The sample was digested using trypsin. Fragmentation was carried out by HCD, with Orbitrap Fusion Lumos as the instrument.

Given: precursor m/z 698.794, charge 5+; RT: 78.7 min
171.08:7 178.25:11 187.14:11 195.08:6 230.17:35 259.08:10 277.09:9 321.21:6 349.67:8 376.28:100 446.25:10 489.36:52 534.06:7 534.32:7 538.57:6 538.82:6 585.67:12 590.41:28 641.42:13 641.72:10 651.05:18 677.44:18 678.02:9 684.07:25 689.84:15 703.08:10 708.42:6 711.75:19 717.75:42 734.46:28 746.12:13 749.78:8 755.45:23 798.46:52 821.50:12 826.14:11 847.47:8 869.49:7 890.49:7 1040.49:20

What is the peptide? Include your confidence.
- (tmt)-SEHDLNDK(tmt)K(tmt)PVVTIEM(ox)ESGSTIK(tmt) (confidence 0.99)

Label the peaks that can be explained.
intact tag 230.17 | internal EM(ox)-H2O 259.08 | internal EM(ox) 277.09 | b4(2+) 349.67 | y1 376.28 | b2 446.25 | y2 489.36 | b9(3+) 585.67 | y3 590.41 | b11(3+) 651.05 | y4 677.44 | b12(3+) 684.07 | b13(3+) 717.75 | y5 734.46 | b14(3+) 755.45 | b15(3+) 798.46 | y6 821.50 | b16(3+) 847.47 | b9-NH3(2+) 869.49 | b17(3+) 890.49 | b7 1040.49

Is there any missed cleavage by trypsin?
The sequence shows 1: after K8.

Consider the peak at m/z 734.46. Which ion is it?
Peak m/z 734.46 -> y5: the last 5 residues (GSTIK), charge 1+.

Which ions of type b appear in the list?
b2, b4, b7, b9, b11, b12, b13, b14, b15, b16 and b17.